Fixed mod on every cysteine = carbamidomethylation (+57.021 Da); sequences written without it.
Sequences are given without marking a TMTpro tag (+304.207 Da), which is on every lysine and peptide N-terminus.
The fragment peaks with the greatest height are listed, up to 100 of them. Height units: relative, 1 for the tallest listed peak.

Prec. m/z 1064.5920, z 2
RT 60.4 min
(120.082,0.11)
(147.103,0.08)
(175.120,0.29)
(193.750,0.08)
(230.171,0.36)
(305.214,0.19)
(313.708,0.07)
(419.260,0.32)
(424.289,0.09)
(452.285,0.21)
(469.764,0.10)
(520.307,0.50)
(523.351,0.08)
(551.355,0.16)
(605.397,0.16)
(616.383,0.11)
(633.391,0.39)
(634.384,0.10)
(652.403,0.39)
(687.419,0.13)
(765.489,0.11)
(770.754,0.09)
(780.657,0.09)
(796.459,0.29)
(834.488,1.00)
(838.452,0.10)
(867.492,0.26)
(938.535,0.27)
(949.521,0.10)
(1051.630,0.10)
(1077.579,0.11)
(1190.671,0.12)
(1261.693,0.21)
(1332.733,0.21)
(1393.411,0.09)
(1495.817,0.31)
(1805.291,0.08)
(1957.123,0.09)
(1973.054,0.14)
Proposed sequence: NTIYAALQDFAQVTLR
Conf.: near certain, 99%
Mods: only the fixed ones
Elemental formula: C90[13C]7H155N23[15N]2O28
Precursor error: +2.1 ppm
Share of listed intensity explained: 65%
Bonds covered: 12 of 15
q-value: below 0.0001
Organism: Mus musculus
Precursor neutral mass: 2127.169 Da
Peak labels: y1 = 175.120 | y5 = 616.383 | y6 = 687.419 | y7 = 834.488 | y8 = 949.521 | y9 = 1077.579 | y10 = 1190.671 | y11 = 1261.693 | y12 = 1332.733 | y13 = 1495.817 | b1 = 419.260 | b2 = 520.307 | b3 = 633.391 | b4 = 796.459 | b5 = 867.492 | b6 = 938.535 | b7 = 1051.630 | a3 = 605.397 | Imm-F = 120.082

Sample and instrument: The biological source of the sample is Mus musculus. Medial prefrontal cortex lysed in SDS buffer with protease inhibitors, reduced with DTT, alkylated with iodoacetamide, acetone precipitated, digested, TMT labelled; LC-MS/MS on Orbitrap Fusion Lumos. Sample conditions: material: medial prefrontal cortex. The digesting enzyme was trypsin. Note that the instrument was Orbitrap Fusion Lumos.